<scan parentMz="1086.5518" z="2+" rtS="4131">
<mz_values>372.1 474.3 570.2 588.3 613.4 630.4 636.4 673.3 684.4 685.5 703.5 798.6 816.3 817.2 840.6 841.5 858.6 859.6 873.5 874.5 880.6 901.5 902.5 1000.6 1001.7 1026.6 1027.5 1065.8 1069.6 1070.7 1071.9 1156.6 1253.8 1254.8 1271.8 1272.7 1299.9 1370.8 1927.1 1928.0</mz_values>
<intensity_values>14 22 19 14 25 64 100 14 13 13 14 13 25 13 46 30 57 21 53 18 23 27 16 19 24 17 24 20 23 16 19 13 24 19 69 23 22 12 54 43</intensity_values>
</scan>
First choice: AVLEEMLDVQADLDRVEAR (very strong)
Molecular formula: C91H154N26O33S | Theoretical neutral mass: 2171.0892 Da | Intensity explained: 75% | From protein: Uncharacterized protein (Tb06.4M18.330, Q584U8) | Species: Trypanosoma brucei | Precursor neutral mass: 2171.089 Da
Peaks accounted for: {"y4": 474.3, "y5-NH3": 613.4, "y5": 630.4, "y11(2+)": 636.4, "b6": 673.3, "y14(2+)": 816.3, "y7-H2O": 840.6, "y7-H2O M+1": 841.5, "y7": 858.6, "y7 M+1": 859.6, "a8": 873.5, "y15(2+)": 880.6, "b8": 901.5, "b8 M+1": 902.5, "b9": 1000.6, "y17(2+)": 1001.7, "y9-H2O": 1026.6, "y9-NH3": 1027.5, "y11-H2O": 1253.8, "y11": 1271.8, "y11 M+1": 1272.7, "b17": 1927.1, "b17 M+1": 1928.0}

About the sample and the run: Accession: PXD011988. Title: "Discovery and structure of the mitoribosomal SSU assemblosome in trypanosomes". The sample was obtained from Trypanosoma brucei brucei TREU927. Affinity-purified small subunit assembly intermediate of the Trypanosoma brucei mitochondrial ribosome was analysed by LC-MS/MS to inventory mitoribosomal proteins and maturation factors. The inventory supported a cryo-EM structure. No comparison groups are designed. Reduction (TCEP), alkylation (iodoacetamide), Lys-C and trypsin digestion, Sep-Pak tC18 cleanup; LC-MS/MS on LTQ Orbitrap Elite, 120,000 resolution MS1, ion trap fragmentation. Experimental condition: strain: TREU927; material: affinity-purified mitoribosomal small subunit assembly intermediate. Proteins were digested with trypsin. Instrument used: LTQ Orbitrap Elite. MS2 resolution: low (0.5 m/z tolerance).